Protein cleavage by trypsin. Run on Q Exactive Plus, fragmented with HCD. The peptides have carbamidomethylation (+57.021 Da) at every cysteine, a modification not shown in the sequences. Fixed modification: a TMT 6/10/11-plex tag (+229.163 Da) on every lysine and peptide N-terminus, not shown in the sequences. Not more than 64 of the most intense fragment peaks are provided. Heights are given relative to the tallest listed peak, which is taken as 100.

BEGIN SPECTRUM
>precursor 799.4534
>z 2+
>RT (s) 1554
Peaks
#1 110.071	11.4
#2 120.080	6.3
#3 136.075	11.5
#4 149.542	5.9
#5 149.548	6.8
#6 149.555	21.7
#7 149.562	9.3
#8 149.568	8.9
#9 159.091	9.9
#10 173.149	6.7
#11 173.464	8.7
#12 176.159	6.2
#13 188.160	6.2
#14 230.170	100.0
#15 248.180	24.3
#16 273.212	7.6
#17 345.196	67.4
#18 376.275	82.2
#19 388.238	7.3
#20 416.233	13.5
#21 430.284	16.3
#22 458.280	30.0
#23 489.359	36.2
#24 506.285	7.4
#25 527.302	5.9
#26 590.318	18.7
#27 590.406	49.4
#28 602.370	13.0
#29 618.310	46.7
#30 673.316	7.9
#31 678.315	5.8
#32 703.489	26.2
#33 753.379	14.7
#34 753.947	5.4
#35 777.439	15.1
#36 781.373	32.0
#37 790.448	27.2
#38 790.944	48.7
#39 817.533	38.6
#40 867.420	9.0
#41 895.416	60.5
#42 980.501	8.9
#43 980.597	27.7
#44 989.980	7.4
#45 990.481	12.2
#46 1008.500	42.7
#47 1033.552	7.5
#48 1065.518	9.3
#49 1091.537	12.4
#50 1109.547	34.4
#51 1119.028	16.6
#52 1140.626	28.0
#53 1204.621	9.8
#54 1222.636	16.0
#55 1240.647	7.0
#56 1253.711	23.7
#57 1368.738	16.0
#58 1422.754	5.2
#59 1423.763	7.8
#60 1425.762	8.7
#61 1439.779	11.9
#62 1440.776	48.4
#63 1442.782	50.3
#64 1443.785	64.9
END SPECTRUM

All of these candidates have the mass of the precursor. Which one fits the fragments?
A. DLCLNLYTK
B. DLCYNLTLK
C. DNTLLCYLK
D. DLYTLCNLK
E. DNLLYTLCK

B fits best. b and y ions with a match: 8 for A, 16 for B, 6 for C, 8 for D and 4 for E.

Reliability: 0.99
Fragment matches:
230.170  whole tag
376.275  y1
345.196  b1
895.416  b5
590.406  y3
790.944  precursor-NH3 2+
618.310  b3
1008.500  b6
817.533  y5
489.359  y2
1109.547  b7
781.373  b4
458.280  b2
1140.626  y7
980.597  y6
790.448  precursor-H2O 2+
703.489  y4
1253.711  y8
590.318  a3
430.284  a2
1222.636  b8
753.379  a4
1091.537  b7-H2O
990.481  b6-H2O
136.075  immonium Y
1204.621  b8-H2O
867.420  a5
980.501  a6